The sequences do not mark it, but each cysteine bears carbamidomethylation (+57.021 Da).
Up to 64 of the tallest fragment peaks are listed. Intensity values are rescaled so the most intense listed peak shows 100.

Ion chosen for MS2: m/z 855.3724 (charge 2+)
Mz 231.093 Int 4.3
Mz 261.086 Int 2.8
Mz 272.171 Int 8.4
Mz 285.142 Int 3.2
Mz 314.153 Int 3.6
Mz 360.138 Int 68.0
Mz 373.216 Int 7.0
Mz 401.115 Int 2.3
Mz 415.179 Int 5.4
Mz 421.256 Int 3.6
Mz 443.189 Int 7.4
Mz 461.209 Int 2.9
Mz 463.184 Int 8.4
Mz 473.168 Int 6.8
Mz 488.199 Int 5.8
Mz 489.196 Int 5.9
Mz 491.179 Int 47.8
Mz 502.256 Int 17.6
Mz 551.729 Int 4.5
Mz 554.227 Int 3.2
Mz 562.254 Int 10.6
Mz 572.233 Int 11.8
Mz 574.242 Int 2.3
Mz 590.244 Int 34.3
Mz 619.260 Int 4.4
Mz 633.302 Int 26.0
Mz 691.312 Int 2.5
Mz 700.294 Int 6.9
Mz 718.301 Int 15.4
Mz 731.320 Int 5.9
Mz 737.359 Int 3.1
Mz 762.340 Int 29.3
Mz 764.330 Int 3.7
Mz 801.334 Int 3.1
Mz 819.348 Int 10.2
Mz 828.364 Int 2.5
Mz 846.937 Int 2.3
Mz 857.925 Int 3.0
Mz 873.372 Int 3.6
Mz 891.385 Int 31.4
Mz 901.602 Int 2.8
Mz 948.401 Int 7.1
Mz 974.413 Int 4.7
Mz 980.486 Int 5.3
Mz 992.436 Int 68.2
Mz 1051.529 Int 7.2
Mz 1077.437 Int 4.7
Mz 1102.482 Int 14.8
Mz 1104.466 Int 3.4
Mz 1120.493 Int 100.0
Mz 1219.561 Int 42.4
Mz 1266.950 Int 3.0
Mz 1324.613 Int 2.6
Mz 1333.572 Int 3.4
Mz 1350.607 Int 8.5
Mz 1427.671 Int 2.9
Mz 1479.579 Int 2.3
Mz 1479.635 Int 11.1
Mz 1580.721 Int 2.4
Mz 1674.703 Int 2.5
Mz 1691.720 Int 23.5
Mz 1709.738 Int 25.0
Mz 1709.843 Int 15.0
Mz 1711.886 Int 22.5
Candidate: TEEMVQTEEMETPR
Match confidence: 0.99
Alternatives: n/a
Modifications: none
Elemental formula: C68H112N18O29S2
Error: +1.1 ppm
Protein match: BAG family molecular chaperone regulator 1 (Bag1, Q60739)
Residues: 140-153
Taxon: Mus musculus
Neutral mass: 1708.730 Da
What each peak is:
y2 272.171
b3 360.138
y3 373.216
a4 463.184
b4-H2O 473.168
y8-NH3^2 488.199
int(EEMV) 489.196
b4 491.179
y4 502.256
a5 562.254
b5-H2O 572.233
b5 590.244
y5 633.302
b6-H2O 700.294
b6 718.301
y12-H2O^2 731.320
y6 762.340
b7-H2O 801.334
b7 819.348
y7-H2O 873.372
y7 891.385
b8 948.401
y8-H2O 974.413
y8 992.436
b9 1077.437
y9-H2O 1102.482
y9 1120.493
y10 1219.561
y11-NH3 1333.572
y11 1350.607
y12 1479.635
precursor 1709.738

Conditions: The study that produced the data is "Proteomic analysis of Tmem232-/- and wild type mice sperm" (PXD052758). The origin of the sample is Mus musculus. Experimental condition: material: sperm from caudal epididymis; time: 8 weeks old; multiplexed genotypes: Tmem232 knockout and wild type. enzyme=trypsin. Measurements were performed with timsTOF Pro as the instrument. Multiply charged fragments may be listed at their singly charged m/z, since the data were charge-deconvoluted.